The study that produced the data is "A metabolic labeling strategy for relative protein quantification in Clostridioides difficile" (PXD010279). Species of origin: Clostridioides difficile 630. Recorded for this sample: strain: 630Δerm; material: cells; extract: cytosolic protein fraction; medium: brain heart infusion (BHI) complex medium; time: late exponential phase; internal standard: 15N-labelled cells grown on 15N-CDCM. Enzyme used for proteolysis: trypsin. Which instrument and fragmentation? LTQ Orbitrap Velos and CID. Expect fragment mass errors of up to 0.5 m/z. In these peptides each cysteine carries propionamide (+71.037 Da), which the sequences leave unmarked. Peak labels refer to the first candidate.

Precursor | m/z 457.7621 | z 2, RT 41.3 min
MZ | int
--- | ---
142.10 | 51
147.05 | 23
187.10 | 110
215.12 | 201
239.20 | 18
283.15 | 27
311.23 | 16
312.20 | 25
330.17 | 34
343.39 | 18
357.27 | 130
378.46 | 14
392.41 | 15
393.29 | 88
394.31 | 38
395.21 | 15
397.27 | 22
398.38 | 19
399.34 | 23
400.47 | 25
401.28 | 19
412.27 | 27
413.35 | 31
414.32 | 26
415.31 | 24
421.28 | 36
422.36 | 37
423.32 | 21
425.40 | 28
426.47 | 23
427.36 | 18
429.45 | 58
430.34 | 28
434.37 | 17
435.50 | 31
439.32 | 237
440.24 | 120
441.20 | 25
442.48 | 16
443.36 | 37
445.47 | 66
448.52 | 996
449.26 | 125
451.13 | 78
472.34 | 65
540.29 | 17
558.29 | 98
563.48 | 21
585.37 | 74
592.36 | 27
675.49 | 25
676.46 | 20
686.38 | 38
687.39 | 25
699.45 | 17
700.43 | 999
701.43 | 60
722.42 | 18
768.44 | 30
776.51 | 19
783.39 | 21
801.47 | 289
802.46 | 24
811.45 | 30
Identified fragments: 147.05 [y1 +K]; 357.27 [y3 +PI]; 472.34 [y4 +D]; 585.37 [y5 +I]; 700.43 [y6 +D]; 801.47 [y7 +T]; 215.12 [b2 +IT]; 330.17 [b3 +D]; 443.36 [b4 +I]; 558.29 [b5 +D]; 768.44 [b7 +PI]; 783.39 [y7-18]; 312.20 [b3-18]; 540.29 [b5-18]; 187.10 [a2]; 448.52 [precursor-18^2]; 701.43 [y6 iso1]; 802.46 [y7 iso1]
Peptide matches:
1. ITDIDPIK: 0.99
Elemental formula: C41H71N9O14
Calculated monoisotopic mass: 913.5120 Da
Bond coverage: 6 of 7
Protein match: DNA polymerase III subunit alpha (dnaE, Q180P3)
Residues: 373-380
Taxon: Clostridioides difficile
Neutral mass: 913.510 Da